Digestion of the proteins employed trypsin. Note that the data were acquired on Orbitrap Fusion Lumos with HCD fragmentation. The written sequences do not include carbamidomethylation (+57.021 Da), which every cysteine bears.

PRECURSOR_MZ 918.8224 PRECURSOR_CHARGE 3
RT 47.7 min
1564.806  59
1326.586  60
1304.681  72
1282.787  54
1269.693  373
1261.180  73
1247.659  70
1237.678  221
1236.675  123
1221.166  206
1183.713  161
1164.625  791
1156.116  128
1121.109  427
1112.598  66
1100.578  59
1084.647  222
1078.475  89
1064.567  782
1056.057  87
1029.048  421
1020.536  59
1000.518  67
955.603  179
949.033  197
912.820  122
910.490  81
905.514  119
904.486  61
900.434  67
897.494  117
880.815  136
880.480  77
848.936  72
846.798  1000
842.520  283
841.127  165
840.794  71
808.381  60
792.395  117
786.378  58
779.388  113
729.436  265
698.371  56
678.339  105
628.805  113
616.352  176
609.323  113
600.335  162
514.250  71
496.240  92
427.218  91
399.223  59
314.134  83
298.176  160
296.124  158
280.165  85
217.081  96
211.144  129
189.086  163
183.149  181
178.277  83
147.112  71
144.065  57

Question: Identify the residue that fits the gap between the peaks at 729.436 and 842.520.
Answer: The two peaks differ by 113.084; this matches leucine or isoleucine (L/I), residue mass 113.084.

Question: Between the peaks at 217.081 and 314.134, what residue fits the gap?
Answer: Gap 97.053: proline (P), residue mass 97.053.

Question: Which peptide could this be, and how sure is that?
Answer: DTPLSLACSGGRQEVVELLLARGANK
Reliability: 99%

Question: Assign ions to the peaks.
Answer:
- y1, 147.112
- int(PL-CO), 183.149
- a2, 189.086
- int(PL), 211.144
- b2, 217.081
- int(PLS-H2O), 280.165
- b3-H2O, 296.124
- int(PLS), 298.176
- b3, 314.134
- a4, 399.223
- b4, 427.218
- b5-H2O, 496.240
- b5, 514.250
- b6-H2O, 609.323
- y6, 616.352
- b7, 698.371
- y7, 729.436
- b15++, 786.378
- y8, 842.520
- y24+++, 846.798
- y25+++, 880.480
- y25+++ 13C, 880.815
- b17++, 900.434
- y17++, 905.514
- prec-H2O+++, 912.820
- y18++, 949.033
- y9, 955.603
- y19-NH3++, 1020.536
- y19++, 1029.048
- y20-NH3++, 1056.057
- y20++, 1064.567
- y10, 1084.647
- y21-NH3++, 1112.598
- y21++, 1121.109
- y22-NH3++, 1156.116
- y22++, 1164.625
- y11, 1183.713
- y23++, 1221.166
- b24++, 1247.659
- y24-NH3++, 1261.180
- y24++, 1269.693
- y12, 1282.787
- b25++, 1304.681